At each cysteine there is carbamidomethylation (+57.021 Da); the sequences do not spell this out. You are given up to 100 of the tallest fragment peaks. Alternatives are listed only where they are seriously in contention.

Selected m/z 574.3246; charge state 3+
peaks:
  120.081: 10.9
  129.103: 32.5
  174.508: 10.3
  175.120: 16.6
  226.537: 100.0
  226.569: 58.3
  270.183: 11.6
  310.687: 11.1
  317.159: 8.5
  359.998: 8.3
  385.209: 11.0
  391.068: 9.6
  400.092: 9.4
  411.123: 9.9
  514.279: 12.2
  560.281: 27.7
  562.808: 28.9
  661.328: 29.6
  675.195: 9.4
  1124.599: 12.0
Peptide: GVLDIVPPGVLTGDNVR
How sure: highly likely, 90%
Modifications: none
Molecular formula: C76H129N21O24
Calculated monoisotopic mass: 1719.9519 Da
Precursor error: +0.0 ppm
Share of listed intensity explained: 43%
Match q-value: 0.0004
Fragment ions: 129.103 (a2), 175.120 (y1), 270.183 (b3), 385.209 (b4), 514.279 (y10++), 560.281 (y5), 562.808 (y11++), 661.328 (y6), 1124.599 (y11)

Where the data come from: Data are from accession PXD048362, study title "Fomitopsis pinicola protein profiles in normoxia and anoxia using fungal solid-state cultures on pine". The specimen is from Fomitopsis pinicola. The enzyme used for digestion was trypsin. The instrument used was Orbitrap Exploris 480.